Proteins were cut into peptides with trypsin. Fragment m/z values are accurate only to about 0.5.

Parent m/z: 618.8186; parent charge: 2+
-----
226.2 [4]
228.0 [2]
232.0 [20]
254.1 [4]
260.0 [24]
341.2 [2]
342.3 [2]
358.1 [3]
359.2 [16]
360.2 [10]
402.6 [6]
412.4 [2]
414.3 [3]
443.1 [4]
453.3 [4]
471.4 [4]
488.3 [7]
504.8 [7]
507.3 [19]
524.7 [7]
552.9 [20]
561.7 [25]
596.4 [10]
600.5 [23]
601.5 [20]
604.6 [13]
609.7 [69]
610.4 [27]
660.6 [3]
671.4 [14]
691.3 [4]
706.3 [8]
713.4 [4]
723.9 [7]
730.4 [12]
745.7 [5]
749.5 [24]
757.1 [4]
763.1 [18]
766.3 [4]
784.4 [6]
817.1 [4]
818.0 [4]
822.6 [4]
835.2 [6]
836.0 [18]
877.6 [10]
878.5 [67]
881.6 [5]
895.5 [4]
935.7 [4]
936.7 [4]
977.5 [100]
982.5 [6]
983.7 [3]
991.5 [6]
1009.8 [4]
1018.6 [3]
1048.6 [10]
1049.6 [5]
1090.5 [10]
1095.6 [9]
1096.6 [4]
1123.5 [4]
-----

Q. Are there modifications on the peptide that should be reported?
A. Yes, it is modified: carbamidomethylation on the N-terminus.

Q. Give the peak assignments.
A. {"360.2": "y3 +NVK", "507.3": "y4 +F", "749.5": "y6 +EI", "878.5": "y7 +E", "977.5": "y8 +V", "1048.6": "y9 +A", "260.0": "b2 +(+57.02)-MA", "359.2": "b3 +V", "488.3": "b4 +E", "730.4": "b6 +EI", "877.6": "b7 +F", "991.5": "b8 +N", "1090.5": "b9 +V", "341.2": "b3-H2O", "232.0": "a2", "609.7": "precursor-H2O 2+", "1049.6": "y9 isotope"}

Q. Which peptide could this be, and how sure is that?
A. (+57.02)-MAVEEIFNVK
Estimated probability: 0.85

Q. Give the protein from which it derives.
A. Large ribosomal subunit protein uL23 (rplW, A6QJ90), residues 40 to 49.

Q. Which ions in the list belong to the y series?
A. y3, y4, y6, y7, y8 and y9.

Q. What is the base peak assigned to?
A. m/z 977.5 is y8: the last 8 residues (VEEIFNVK), charge 1+.

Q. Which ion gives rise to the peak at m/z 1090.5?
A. m/z 1090.5 = b9; the first 9 residues (MAVEEIFNV), charge 1+.